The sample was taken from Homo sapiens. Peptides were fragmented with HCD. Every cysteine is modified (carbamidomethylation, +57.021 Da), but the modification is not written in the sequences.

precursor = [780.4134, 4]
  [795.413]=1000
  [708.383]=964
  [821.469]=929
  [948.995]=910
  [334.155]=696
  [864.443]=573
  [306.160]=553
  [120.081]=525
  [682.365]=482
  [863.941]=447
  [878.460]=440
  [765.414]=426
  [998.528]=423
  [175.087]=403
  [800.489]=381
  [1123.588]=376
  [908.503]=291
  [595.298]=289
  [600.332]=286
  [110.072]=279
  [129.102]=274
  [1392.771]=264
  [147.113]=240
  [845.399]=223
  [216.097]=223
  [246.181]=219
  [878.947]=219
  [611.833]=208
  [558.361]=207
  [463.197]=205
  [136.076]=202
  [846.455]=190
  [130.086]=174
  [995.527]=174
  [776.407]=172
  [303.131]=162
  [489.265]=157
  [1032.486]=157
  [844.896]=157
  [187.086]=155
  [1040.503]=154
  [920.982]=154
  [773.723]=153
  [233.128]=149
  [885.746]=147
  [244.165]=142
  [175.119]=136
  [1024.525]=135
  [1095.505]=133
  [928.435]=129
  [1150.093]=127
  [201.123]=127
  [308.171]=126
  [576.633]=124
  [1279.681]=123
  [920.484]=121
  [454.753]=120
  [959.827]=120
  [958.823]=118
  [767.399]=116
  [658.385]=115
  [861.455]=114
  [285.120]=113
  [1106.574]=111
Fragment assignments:
| m/z | ion |
|---|---|
| 110.072 | imm H |
| 120.081 | imm F |
| 129.102 | y1-18 |
| 130.086 | y1-17 |
| 136.076 | imm Y |
| 147.113 | y1 |
| 201.123 | int LS |
| 216.097 | int SQ |
| 244.165 | y4^2 |
| 246.181 | y2 |
| 285.120 | int SSQ-18 |
| 303.131 | int SSQ |
| 308.171 | int GLH |
| 454.753 | b7^2 |
| 489.265 | b8-18^2 |
| 558.361 | y5 |
| 595.298 | b4 |
| 611.833 | b10^2 |
| 682.365 | y11^2 |
| 708.383 | b5 |
| 765.414 | b13^2 |
| 773.723 | b19^3 |
| 795.413 | y13^2 |
| 800.489 | y7 |
| 821.469 | b6 |
| 863.941 | y14^2 |
| 864.443 | y14^2 13C |
| 878.460 | b15^2 |
| 908.503 | b7 |
| 920.484 | y15^2 |
| 920.982 | y15^2 13C |
| 948.995 | y16^2 |
| 995.527 | b8 |
| 998.528 | y17^2 |
| 1106.574 | b9-17 |
| 1123.588 | b9 |
| 1279.681 | b11 |
| 1392.771 | b12 |
Best candidate: RQYFLLSSQVGLHPEYREDLEALQVK [99%]
Molecular formula: C141H220N38O42 | Calculated monoisotopic mass: 3117.6247 Da | Matched intensity: 71% | From protein: Exostosin-2 (EXT2, Q93063) | Location: 250-275 | Species: Homo sapiens | Neutral mass: 3117.624 Da